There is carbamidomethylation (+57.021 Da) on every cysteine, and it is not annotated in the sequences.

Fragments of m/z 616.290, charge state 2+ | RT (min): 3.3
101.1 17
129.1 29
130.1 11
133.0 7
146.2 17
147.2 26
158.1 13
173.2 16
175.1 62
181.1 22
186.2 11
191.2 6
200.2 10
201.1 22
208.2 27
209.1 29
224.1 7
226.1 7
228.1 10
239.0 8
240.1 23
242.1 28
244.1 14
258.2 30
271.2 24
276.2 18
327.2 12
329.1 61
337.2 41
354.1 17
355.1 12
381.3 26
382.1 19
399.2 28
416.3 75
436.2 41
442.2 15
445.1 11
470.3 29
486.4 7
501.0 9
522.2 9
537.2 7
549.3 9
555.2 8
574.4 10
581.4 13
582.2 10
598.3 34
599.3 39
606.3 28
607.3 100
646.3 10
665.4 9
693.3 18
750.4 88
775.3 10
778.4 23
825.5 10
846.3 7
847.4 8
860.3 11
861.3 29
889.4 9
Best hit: QPQQGSGLCEK - 0.99
Modified residues: only the fixed ones | Chemical formula: C49H82N16O19S | Calculated monoisotopic mass: 1230.5663 Da | Intensity explained: 41% | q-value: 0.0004 | Neutral mass: 1230.565 Da | Order not shown by the fragments: Q1-P2
Marked peaks:
101.1 17 [a1]
129.1 29 [y1-H2O]
130.1 11 [unassigned]
133.0 7 [unassigned]
146.2 17 [unassigned]
147.2 26 [y1]
158.1 13 [unassigned]
173.2 16 [unassigned]
175.1 62 [unassigned]
181.1 22 [unassigned]
186.2 11 [unassigned]
191.2 6 [unassigned]
200.2 10 [unassigned]
201.1 22 [unassigned]
208.2 27 [b2-H2O]
209.1 29 [b2-NH3]
224.1 7 [unassigned]
226.1 7 [b2]
228.1 10 [unassigned]
239.0 8 [unassigned]
240.1 23 [unassigned]
242.1 28 [unassigned]
244.1 14 [unassigned]
258.2 30 [y2-H2O]
271.2 24 [unassigned]
276.2 18 [y2]
327.2 12 [unassigned]
329.1 61 [unassigned]
337.2 41 [b3-NH3]
354.1 17 [b3]
355.1 12 [unassigned]
381.3 26 [unassigned]
382.1 19 [unassigned]
399.2 28 [unassigned]
416.3 75 [unassigned]
436.2 41 [y3]
442.2 15 [unassigned]
445.1 11 [unassigned]
470.3 29 [unassigned]
486.4 7 [unassigned]
501.0 9 [unassigned]
522.2 9 [b5-NH3]
537.2 7 [unassigned]
549.3 9 [y4]
555.2 8 [unassigned]
574.4 10 [unassigned]
581.4 13 [unassigned]
582.2 10 [unassigned]
598.3 34 [unassigned]
599.3 39 [unassigned]
606.3 28 [y5]
607.3 100 [precursor-H2O^2]
646.3 10 [unassigned]
665.4 9 [b7-H2O]
693.3 18 [y6]
750.4 88 [y7]
775.3 10 [unassigned]
778.4 23 [b8-H2O]
825.5 10 [unassigned]
846.3 7 [unassigned]
847.4 8 [unassigned]
860.3 11 [unassigned]
861.3 29 [unassigned]
889.4 9 [unassigned]

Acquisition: Cell lysates digested, fractionated, analysed by LC-MS/MS on an Orbitrap Fusion Lumos. Protein cleavage by trypsin. What were the spectra measured on? Orbitrap Fusion Lumos. Fragments were measured at unit resolution, so match them within 0.5 m/z.